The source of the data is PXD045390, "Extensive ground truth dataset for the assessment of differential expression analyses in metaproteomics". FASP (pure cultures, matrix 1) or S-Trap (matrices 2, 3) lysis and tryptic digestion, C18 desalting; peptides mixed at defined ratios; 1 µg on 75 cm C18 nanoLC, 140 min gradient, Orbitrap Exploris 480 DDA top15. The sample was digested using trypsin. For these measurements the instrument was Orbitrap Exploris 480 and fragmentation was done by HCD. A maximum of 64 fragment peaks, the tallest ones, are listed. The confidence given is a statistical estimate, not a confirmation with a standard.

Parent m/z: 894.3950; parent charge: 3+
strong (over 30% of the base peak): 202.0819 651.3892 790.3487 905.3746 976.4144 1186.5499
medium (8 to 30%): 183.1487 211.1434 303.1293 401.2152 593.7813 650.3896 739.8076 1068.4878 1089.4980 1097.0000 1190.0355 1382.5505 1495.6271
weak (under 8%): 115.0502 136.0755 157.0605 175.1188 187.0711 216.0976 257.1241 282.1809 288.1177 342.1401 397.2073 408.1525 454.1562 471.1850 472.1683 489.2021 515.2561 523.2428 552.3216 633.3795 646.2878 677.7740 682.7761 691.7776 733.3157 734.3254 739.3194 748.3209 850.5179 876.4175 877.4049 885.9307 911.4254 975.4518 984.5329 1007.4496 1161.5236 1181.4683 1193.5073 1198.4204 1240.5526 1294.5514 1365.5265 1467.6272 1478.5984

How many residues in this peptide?
Number of residues: 25.

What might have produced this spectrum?
SNTGEGGEESDRYIPLAN(deam)GSMNPER (very high)

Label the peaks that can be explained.
175.12 [y1], 401.22 [y3], 515.26 [y4], 646.29 [y5], 790.35 [y7], 905.37 [y8], 976.41 [y9], 1089.50 [y10], 1186.55 [y11], 593.78 [y11 2+], 975.45 [y17 2+], 1068.49 [y19 2+], 1097.00 [y20 2+], 1161.52 [y21 2+], 1190.04 [y22 2+], 1240.55 [y23 2+], 202.08 [b2], 303.13 [b3], 489.20 [b5], 1382.55 [b13], 691.78 [b13 2+], 1495.63 [b14], 748.32 [b14 2+], 342.14 [b4-H2O], 471.19 [b5-H2O], 472.17 [b5-NH3], 1365.53 [b13-NH3], 682.78 [b13-H2O 2+], 1478.60 [b14-NH3], 739.32 [b14-H2O 2+], 739.81 [b14-NH3 2+], 1467.63 [a14], 115.05 [int GG], 183.15 [int IP-CO], 187.07 [int GE], 211.14 [int IP], 216.10 [int NT], 282.18 [int PLA], 288.12 [int TGE], 397.21 [int PLAN(deam)], 136.08 [immonium Y]

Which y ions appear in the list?
y1, y3, y4, y5, y7, y8, y9, y10, y11, y17, y19, y20, y21, y22 and y23.

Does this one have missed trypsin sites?
1, after R12.

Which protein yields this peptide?
Glutamate synthase [NADPH] large chain (gltB, Q1MBV9, Rhizobium johnstonii), residues 945 to 969 (other genes whose proteins hold it: 5).